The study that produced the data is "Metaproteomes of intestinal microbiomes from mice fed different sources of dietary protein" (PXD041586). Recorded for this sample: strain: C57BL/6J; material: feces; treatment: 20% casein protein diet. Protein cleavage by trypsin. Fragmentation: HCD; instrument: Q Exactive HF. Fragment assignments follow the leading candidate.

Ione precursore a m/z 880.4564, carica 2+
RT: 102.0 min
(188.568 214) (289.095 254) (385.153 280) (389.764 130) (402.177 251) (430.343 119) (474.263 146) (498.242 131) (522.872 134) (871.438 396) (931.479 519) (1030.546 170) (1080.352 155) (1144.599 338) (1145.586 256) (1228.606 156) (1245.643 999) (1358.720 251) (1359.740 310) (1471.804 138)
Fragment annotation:
mz,ion
289.095,b2
385.153,b3-NH3
402.177,b3
474.263,y4
498.242,b4-NH3
871.438,p-H2O²⁺
931.479,y8
1030.546,y9
1144.599,y10
1228.606,y11-NH3
1245.643,y11
1358.720,y12
1471.804,y13
ID: QC[Carbamidomethyl]LITNVESQLGEIR (very strong)
Modifications: carbamidomethylation on C2; Formula: C73H126N22O26S; Monoisotopic mass: 1758.8934 Da; Explained intensity: 75%; Bond coverage: 7 of 14; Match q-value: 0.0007; Neutral mass: 1758.898 Da; Order not shown by the fragments: Q1-C2, E8-L11, G12-R15